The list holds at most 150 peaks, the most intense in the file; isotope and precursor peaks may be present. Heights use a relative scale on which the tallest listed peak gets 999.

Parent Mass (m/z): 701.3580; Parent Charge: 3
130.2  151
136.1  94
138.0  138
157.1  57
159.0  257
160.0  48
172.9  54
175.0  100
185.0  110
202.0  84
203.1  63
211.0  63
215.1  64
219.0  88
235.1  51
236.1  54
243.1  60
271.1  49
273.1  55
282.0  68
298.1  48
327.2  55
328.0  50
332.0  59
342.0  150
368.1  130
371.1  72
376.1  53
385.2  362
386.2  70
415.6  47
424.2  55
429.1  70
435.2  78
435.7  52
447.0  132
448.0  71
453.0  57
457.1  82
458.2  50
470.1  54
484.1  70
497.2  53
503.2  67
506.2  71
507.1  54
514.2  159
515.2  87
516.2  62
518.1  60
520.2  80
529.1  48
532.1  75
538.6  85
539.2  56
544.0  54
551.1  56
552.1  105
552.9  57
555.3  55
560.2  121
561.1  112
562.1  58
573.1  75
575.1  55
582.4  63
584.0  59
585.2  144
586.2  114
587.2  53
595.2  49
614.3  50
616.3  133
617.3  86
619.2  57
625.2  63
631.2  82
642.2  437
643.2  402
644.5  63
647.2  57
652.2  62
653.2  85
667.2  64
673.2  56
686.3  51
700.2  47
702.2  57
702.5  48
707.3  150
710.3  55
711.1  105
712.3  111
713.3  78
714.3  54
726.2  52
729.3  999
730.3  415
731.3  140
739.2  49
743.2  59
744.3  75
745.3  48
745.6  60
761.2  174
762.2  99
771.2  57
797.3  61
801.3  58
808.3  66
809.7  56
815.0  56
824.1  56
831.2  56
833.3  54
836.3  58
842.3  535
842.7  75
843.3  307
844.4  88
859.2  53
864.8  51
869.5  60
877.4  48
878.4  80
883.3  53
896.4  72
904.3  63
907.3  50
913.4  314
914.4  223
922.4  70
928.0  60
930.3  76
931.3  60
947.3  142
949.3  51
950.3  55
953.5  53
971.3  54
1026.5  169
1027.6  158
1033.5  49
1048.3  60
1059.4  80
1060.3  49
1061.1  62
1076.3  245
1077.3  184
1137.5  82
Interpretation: AM[+15.9949]LDLSNWELALSGAEPIR (99%)
Modified residues: oxidation on M2; Elemental formula: C92H148N24O30S; Monoisotopic mass: 2101.0514 Da; Taxon: Trichodesmium erythraeum; Measured neutral mass: 2101.052 Da; Order not fixed by the main ion series: A1-M2, P17-I18
Assignments: 729.3 y7; 842.3 y8; 642.2 y6; 730.3 y7 isotope; 385.2 y3; 913.4 y9; 159.0 immonium W; 1076.3 b9; 914.4 y9 isotope; 1077.3 b9 isotope; 761.2 b7; 1026.5 y10; 514.2 y4; 585.2 y5; 947.3 b8; 447.0 b4; 368.1 y3-NH3; 560.2 b5; 712.3 y7-NH3; 175.0 y1; 762.2 b7 isotope; 219.0 b2; 538.6 b9^2; 457.1 y9^2; 1137.5 y11-H2O; 631.2 b11^2; 386.2 y3 isotope; 429.1 b4-H2O; 332.0 b3; 743.2 b7-H2O; 647.2 b6

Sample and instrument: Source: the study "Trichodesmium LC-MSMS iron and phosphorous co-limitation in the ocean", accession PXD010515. The analysed material came from Trichodesmium erythraeum IMS101. The protease here was trypsin. Instrument for these spectra: Orbitrap Fusion. Expect fragment mass errors of up to 0.5 m/z.